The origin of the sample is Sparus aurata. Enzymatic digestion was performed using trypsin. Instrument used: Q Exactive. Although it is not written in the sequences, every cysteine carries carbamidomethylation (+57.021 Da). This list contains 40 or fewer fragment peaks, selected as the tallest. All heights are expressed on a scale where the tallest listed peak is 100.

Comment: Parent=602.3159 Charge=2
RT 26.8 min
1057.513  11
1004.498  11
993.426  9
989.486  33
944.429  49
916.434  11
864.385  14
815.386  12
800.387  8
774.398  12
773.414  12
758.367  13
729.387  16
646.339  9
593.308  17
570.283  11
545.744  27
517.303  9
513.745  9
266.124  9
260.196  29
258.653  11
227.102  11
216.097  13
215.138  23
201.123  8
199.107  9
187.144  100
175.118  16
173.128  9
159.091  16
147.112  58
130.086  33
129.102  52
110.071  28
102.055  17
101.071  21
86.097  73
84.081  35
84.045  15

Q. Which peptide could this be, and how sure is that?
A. TLSQQEEQLK
How sure: 99%
Not ruled out: none

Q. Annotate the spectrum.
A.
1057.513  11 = b9+
1004.498  11 = ?
993.426  9 = ?
989.486  33 = y8+
944.429  49 = b8+
916.434  11 = a8+
864.385  14 = ?
815.386  12 = ?
800.387  8 = ?
774.398  12 = y6+
773.414  12 = ?
758.367  13 = ?
729.387  16 = ?
646.339  9 = y5+
593.308  17 = parent-H2O++
570.283  11 = ?
545.744  27 = ?
517.303  9 = ?
513.745  9 = ?
266.124  9 = ?
260.196  29 = y2+
258.653  11 = ?
227.102  11 = ?
216.097  13 = int. SQ
215.138  23 = b2+
201.123  8 = int. LS
199.107  9 = ?
187.144  100 = a2+
175.118  16 = ?
173.128  9 = int. LS-CO
159.091  16 = ?
147.112  58 = y1+
130.086  33 = y1-NH3+
129.102  52 = y1-H2O+
110.071  28 = ?
102.055  17 = immonium E
101.071  21 = immonium Q
86.097  73 = immonium L/I
84.081  35 = immonium K-NH3
84.045  15 = immonium E-H2O

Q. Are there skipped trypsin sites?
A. The peptide contains none.

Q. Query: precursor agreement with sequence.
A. Using the theoretical m/z of 602.3144, one obtains an error of +2.5 ppm.